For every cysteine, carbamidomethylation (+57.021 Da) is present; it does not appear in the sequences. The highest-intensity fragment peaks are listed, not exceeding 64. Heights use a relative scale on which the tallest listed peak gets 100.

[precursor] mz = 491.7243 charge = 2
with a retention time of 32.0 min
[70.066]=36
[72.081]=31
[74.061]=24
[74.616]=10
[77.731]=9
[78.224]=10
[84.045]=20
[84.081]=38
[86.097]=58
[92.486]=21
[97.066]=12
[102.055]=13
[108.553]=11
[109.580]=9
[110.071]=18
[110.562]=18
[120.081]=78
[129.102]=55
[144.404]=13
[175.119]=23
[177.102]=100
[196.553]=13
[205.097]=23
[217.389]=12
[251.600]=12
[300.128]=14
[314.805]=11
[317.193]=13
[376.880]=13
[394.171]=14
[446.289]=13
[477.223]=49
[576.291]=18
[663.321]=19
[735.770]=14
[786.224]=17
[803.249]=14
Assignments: {"imm. V": 72.081, "imm. F": 120.081, "y1": 175.119, "a2": 177.102, "b2": 205.097, "y3": 317.193, "y4": 477.223, "y5": 576.291, "y6": 663.321}
What it could be:
- GFDSVCAAR [high]
PTMs: only the fixed ones
Chemical formula: C40H63N13O14S
Precursor mass error: +0.2 ppm
Protein: Epoxide hydrolase (EPHX1, A0A671TW86)
Position in protein: 209-217
Organism: Sparus aurata
Precursor neutral mass: 981.434 Da

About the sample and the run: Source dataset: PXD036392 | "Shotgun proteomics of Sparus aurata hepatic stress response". The material is from Sparus aurata. The sample: material: liver; trial: net handling; time: 45 days. The digestion used trypsin. Instrument: Q Exactive.